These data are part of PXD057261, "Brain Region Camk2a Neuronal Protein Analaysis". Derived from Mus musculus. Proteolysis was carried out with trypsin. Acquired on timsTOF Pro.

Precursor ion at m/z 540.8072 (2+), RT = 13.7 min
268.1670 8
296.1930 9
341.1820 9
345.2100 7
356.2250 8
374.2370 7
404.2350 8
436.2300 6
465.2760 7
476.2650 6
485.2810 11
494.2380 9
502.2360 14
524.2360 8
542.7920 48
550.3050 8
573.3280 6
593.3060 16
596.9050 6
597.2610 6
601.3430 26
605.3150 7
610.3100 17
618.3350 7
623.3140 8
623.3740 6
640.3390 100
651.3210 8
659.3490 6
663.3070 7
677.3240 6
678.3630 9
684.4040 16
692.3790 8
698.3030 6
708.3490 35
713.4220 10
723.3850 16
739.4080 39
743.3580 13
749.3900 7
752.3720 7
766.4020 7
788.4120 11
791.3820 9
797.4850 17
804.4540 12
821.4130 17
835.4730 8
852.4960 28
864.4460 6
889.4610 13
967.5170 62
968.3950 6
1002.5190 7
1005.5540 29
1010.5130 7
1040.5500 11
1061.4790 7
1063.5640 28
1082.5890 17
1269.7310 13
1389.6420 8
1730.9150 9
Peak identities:
y5: 640.3390
y8: 967.5170
y6: 739.4080
y7: 852.4960
b7: 821.4130
internal HENL: 494.2380
y5-NH3: 623.3140
y3-H2O: 356.2250
y3: 374.2370
Suggested sequence: LDIVHENLK (confidence 99%)
PTMs: none; Molecular formula: C48H81N13O15; Precursor mass error: +2.2 ppm; Matched intensity: 31%; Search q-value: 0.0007; Protein: Cyclin-dependent kinase 17 (Cdk17, Q8K0D0); Residues: 94-102; Taxon: Mus musculus; Measured neutral mass: 1079.600 Da; Residues the ladder does not order: H5-E6, L8-K9